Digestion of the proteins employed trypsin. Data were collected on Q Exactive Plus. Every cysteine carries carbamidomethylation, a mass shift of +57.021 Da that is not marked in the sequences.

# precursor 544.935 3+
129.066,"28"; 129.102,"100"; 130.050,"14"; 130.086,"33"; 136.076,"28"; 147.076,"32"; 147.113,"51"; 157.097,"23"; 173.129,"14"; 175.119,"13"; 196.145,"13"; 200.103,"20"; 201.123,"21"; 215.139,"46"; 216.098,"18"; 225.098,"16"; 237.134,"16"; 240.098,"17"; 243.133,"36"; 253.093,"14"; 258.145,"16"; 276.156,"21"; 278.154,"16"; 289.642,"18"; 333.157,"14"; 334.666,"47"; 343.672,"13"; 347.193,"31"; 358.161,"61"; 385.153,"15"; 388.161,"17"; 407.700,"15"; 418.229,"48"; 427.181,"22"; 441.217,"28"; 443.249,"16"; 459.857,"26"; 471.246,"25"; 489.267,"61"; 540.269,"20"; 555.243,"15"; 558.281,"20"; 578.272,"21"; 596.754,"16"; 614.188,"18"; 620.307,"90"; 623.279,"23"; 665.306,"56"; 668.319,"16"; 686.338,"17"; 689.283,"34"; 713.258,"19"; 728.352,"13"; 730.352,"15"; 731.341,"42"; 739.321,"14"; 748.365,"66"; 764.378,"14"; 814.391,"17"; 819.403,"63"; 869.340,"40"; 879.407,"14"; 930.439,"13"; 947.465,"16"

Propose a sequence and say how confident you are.
IEDLSQQAQMAAAEK (prob. 99%)

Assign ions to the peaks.
mz,ion
147.113,y1
276.156,y2
347.193,y3
418.229,y4
489.267,y5
620.307,y6
748.365,y7
819.403,y8
947.465,y9
243.133,b2
358.161,b3
471.246,b4
558.281,b5
686.338,b6
814.391,b7
129.102,y1-18
130.086,y1-17
258.145,y2-18
730.352,y7-18
731.341,y7-17
930.439,y9-17
540.269,b5-18
668.319,b6-18
215.139,a2
443.249,a4
173.129,internal-LS-28
200.103,internal-QA
201.123,internal-LS
216.098,internal-SQ
Likely co-fragmented peptide: GVVHDDMDVSHYMK (3+), giving b2 157.097, y2 278.154, y3 441.217, y4 578.272, b6 623.279, y5 665.306, y6 764.378, b8 869.340, y7 879.407